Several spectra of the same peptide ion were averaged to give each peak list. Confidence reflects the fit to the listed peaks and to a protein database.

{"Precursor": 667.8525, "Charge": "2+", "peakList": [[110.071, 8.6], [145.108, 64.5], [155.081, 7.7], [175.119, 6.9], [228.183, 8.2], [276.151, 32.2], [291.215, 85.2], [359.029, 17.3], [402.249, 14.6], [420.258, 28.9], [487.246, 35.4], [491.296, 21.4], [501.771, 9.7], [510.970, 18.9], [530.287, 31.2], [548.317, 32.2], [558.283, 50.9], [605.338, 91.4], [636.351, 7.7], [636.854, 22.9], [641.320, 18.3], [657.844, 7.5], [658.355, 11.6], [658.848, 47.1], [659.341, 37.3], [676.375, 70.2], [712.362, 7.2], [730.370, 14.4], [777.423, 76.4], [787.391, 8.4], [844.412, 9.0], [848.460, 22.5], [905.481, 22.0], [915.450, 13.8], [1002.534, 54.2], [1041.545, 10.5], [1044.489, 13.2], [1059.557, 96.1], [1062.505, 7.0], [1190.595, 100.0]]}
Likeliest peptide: (+144.10)-MGPGATAGGAEK(+144.10), 99%
Theoretical neutral mass: 1333.6904 Da
Backbone bonds with an ion: 11 of 11
Peak identities:
145.108,intact tag
155.081,internal-GP
276.151,b1
291.215,y1
402.249,y2-H2O
420.258,y2
487.246,b4
491.296,y3
501.771,y10^2
530.287,y11^2
548.317,y4
558.283,b5
605.338,y5
641.320,b6-H2O
658.848,p-H2O^2
659.341,p-H2O^2 M+1
676.375,y6
712.362,b7-H2O
730.370,b7
777.423,y7
787.391,b8
844.412,b9
848.460,y8
905.481,y9
915.450,b10
1002.534,y10
1041.545,y11-H2O
1044.489,b11
1059.557,y11

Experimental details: The sample material stems from Plasmodium falciparum. Fragmentation: HCD.